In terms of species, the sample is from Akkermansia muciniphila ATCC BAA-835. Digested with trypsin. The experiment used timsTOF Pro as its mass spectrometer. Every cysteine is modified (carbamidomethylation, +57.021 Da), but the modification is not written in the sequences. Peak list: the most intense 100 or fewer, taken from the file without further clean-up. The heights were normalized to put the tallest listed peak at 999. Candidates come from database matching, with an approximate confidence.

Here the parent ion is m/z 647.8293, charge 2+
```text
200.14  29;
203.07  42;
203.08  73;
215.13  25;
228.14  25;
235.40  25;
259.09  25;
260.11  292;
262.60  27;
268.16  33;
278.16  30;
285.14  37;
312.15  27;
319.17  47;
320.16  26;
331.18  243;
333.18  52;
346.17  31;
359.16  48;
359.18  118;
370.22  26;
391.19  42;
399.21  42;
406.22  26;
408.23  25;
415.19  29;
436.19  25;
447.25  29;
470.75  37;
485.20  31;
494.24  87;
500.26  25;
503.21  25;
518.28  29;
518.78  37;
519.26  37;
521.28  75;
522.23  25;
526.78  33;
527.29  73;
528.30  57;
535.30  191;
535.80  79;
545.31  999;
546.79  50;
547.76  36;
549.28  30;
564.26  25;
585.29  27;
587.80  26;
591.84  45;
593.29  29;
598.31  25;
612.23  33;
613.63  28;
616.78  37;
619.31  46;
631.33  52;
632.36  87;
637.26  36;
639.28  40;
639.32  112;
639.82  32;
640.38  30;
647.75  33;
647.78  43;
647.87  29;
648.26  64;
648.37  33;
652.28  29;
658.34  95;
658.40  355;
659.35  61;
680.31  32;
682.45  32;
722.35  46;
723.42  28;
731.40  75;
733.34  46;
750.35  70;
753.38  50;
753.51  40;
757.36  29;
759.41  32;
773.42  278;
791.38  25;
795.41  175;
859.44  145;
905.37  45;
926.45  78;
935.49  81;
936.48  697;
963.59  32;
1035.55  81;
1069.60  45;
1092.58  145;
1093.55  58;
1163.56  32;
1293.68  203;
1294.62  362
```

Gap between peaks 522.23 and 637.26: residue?
The residue matching the gap of 115.03 is aspartate (D), residue mass 115.03.

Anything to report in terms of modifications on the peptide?
Modifications to report: none.

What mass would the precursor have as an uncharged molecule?
1293.644 Da, obtained as 2 × (m/z − 1.00728).

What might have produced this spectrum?
MAGVYDIPGIMK
Match probability: 99%

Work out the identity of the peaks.
545.31,y5
936.48,y8
658.40,y6
260.11,b3
773.42,y7
331.18,a4
1092.58,y10
359.18,b4
639.32,p-NH3++
494.24,a5
1035.55,y9
203.08,b2
750.35,b7
546.79,y10++
722.35,a7
399.21,internal PGIM
518.78,y9++ isotope
637.26,b6
639.82,p-NH3++ isotope
518.28,y9++
522.23,b5

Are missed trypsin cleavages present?
It has none.

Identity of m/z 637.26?
It is b6 at m/z 637.26: the first 6 residues (MAGVYD), charge 1+.